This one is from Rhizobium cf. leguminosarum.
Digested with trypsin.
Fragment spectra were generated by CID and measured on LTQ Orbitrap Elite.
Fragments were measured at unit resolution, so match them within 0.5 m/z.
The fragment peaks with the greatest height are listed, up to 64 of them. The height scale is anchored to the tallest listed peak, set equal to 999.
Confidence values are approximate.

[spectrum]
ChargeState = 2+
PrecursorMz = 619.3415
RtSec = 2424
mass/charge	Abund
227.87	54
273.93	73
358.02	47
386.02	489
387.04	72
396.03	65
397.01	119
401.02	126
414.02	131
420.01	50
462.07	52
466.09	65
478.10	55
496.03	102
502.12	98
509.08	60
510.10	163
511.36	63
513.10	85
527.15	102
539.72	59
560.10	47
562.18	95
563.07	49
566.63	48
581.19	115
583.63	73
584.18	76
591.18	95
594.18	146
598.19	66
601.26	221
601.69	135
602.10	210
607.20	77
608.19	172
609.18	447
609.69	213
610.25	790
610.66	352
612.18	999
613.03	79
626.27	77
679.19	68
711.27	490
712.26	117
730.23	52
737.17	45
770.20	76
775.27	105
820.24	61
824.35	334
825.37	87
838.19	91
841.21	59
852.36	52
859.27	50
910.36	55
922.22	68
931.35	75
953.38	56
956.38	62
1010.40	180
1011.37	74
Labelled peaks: 227.87 b2, 386.02 y4, 387.04 y4 isotope, 396.03 b4-18, 397.01 b4-17, 414.02 b4, 509.08 b5-18, 510.10 b5-17, 527.15 b5, 594.18 y6-18, 598.19 a6, 608.19 b6-18, 609.18 b6-17, 610.25 parent-18^2, 612.18 y6, 613.03 y6 isotope, 626.27 b6, 711.27 y7, 712.26 y7 isotope, 824.35 y8, 825.37 y8 isotope, 852.36 b8, 931.35 b9-18, 953.38 y9, 1010.40 y10, 1011.37 y10 isotope
Top hit: LNGELVPEPAAK
Est. probability: 99%
Modified residues: none; Molecular formula: C55H92N14O18; Monoisotopic mass: 1236.6714 Da; Error: -2.4 ppm; Explained intensity: 61%; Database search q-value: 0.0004; Precursor neutral mass: 1236.668 Da; Residues whose order the peaks leave open: L1-N2, P7-E8, P9-K12